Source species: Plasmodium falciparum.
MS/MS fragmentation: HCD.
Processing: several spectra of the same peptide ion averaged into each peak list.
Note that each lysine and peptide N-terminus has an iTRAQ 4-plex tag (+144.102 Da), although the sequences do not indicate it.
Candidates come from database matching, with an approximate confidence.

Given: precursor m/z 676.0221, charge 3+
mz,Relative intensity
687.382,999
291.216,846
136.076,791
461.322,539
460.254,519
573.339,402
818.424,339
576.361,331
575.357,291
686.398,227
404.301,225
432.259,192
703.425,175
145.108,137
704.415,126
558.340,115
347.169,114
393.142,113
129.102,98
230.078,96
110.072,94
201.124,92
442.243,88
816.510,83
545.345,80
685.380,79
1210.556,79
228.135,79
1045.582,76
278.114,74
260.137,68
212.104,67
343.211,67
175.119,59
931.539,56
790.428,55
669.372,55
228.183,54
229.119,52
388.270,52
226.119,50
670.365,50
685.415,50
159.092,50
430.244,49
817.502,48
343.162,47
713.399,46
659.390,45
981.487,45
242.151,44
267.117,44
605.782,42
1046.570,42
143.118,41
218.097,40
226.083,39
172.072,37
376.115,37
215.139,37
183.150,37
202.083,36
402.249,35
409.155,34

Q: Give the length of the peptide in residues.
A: 15 residues in total.

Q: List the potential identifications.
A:
#1 DSLINMYNDLQNGLK, very high, 99%

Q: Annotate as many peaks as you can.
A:
  136.076 Y immonium
  145.108 tag ion
  172.072 int(NG)
  201.124 int(SL)
  202.083 int(ND-CO)
  228.135 int(IN)
  229.119 int(DL)
  230.078 int(ND)
  242.151 int(LQ)
  260.137 b1
  278.114 int(YN)
  291.216 y1
  343.162 int(NDL)
  347.169 b2
  393.142 int(YND)
  404.301 y2
  409.155 int(NMY)
  432.259 a3
  442.243 b3-H2O
  460.254 b3
  461.322 y3
  545.345 a4
  558.340 y4-NH3
  573.339 b4
  659.390 a5
  669.372 b5-H2O
  686.398 y5-NH3
  687.382 b5
  703.425 y5
  790.428 a6
  816.510 y6
  817.502 y6 13C
  818.424 b6
  931.539 y7
  981.487 b7
  1045.582 y8
  1046.570 y8 13C
  1210.556 b9

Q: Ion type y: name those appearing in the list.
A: y1, y2, y3, y5, y6, y7 and y8.